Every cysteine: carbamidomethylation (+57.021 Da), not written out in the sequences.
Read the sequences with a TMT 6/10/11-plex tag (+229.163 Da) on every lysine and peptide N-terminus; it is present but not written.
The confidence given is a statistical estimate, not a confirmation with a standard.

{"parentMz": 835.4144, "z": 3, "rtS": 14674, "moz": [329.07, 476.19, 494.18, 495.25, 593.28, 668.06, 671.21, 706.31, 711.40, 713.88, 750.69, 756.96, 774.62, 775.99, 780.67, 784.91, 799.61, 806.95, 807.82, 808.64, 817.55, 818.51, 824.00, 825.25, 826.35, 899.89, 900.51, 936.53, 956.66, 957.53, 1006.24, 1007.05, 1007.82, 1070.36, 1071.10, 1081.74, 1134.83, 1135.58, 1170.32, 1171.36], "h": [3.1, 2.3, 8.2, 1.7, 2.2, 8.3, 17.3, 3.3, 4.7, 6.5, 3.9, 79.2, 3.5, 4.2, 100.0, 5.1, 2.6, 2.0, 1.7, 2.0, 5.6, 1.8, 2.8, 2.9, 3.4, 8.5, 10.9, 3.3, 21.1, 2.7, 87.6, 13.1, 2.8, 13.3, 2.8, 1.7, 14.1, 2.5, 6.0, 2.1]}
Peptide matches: {"LSYYPHCLASFTELVQEAF": "99%"}
Monoisotopic mass: 2503.2296 Da
Mass error: -3.3 ppm
Explained intensity: 39%
Cleavages seen: 7 of 18
From protein: Glycine N-methyltransferase (Gnmt, P13255)
Location: 241-259
Protein's organism: Rattus norvegicus
Cleavage: one end was not made by the enzyme
Order taken from the database: L1-A9, T12-E13, L14-V15, A18-F19
Marked peaks:
y4-18: 476.19
y4: 494.18
y4 isotope: 495.25
b9^2: 668.06
y6: 706.31
b10^2: 711.40
b11-18^2: 775.99
b11^2: 784.91
b13^2: 899.89
y8: 936.53
b14^2 or y16^2: 956.66
b15^2: 1006.24
b16^2: 1070.36
b17^2: 1134.83

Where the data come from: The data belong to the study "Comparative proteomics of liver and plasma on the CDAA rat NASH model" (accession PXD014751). Source organism: Rattus norvegicus. Experimental condition: strain: Han Wistar (RjHan:WI); time: 12 weeks on diet; diet: CDAA and CSAA animals mixed in one TMT plex. The digest was prepared with trypsin. Instrument used: Orbitrap Fusion Lumos. Fragmentation used: CID. Low-resolution MS/MS; allow 0.5 m/z on fragment masses.